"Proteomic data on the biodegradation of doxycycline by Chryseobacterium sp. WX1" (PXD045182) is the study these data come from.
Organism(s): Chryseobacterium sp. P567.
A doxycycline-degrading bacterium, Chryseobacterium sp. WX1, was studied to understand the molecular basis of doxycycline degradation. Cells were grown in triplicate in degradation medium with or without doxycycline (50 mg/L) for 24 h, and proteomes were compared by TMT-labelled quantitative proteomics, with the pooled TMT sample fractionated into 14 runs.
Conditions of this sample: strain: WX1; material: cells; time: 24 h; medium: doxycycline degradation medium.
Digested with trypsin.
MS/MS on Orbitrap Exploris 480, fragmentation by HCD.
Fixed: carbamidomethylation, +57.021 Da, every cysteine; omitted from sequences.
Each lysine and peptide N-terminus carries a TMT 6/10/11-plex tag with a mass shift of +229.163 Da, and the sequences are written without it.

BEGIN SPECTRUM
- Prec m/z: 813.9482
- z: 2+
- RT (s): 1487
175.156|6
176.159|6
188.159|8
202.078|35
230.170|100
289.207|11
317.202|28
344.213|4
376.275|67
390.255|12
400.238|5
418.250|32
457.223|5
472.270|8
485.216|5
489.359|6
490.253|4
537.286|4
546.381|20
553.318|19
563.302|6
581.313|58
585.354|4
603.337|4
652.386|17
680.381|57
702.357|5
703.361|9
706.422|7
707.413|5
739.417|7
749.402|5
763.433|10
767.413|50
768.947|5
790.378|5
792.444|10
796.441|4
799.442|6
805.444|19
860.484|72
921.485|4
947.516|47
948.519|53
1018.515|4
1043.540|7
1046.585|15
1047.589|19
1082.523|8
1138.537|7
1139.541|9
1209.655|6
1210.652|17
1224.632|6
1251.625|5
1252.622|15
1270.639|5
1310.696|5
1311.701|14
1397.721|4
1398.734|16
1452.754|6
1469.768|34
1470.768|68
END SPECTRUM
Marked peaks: y1 +K = 376.28, y2 +I = 489.36, y3 +G = 546.38, y5 +GC = 763.43, y6 +P = 860.48, y7 +S = 947.52, y8 +V = 1046.59, y9 +Y = 1209.66, y10 +T = 1310.70, b1 +S = 317.20, b2 +T = 418.25, b3 +Y = 581.31, b4 +V = 680.38, b5 +S = 767.41, b7 +PG = 921.49, b9 +CG = 1138.54, b10 +I = 1251.63, b2-18 = 400.24, b3-18 = 563.30, b5-18 = 749.40, a1 = 289.21, a2 = 390.26, a3 = 553.32, a4 = 652.39, a5 = 739.42, int(PGCGI) = 485.22, tag ion = 230.17, y7 iso1 = 948.52, y8 iso1 = 1047.59, b9 iso1 = 1139.54
Candidate peptides: {"STYVSPGCGIK": "99%"}
Modified residues: only the fixed ones | Formula: C66[13C]8H121N15[15N]2O21S | Theoretical neutral mass: 1625.8853 Da | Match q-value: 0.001